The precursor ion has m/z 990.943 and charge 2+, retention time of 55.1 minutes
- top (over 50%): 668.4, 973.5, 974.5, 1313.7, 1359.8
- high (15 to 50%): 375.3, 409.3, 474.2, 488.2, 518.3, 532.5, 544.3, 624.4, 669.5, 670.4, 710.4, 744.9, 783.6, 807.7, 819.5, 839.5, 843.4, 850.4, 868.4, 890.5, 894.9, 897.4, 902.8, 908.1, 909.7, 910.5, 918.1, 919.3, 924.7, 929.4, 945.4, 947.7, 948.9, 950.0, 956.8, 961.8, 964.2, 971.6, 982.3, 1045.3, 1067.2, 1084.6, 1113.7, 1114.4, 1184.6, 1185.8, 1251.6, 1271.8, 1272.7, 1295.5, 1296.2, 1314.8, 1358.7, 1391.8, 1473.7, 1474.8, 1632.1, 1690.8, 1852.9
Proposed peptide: KYSEDSSAESGGDLGFFGK
P(correct): 99%
Lower-ranked matches: none
Molecular formula: C86H125N21O33
Intensity explained: 29%
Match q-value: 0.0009
What each peak is:
y6	668.4
y7	783.6
y9	897.4
y11	1113.7
y12	1184.6
y13	1271.8
y14	1358.7
y15	1473.7
y18	1852.9
b6	710.4
b8	868.4
b10	1084.6
b13	1313.7
b18++ or y18-H2O++	918.1
parent-H2O++	982.3
y6 13C	669.5
b13 13C	1314.8

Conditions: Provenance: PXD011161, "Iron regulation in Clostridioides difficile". The biological material was derived from Clostridioides difficile 050-P50-2011. Sample details: material: cells (cytoplasmic proteome); genotype: wild type; treatment: high iron; dose: 15 µM iron; time: exponential growth phase; medium: Clostridium difficile minimal medium (CDMM). Enzyme used for proteolysis: trypsin. Fragmentation was carried out by CID, with LTQ Orbitrap Elite as the instrument. Fragment masses are of low resolution, good to about 0.5 m/z.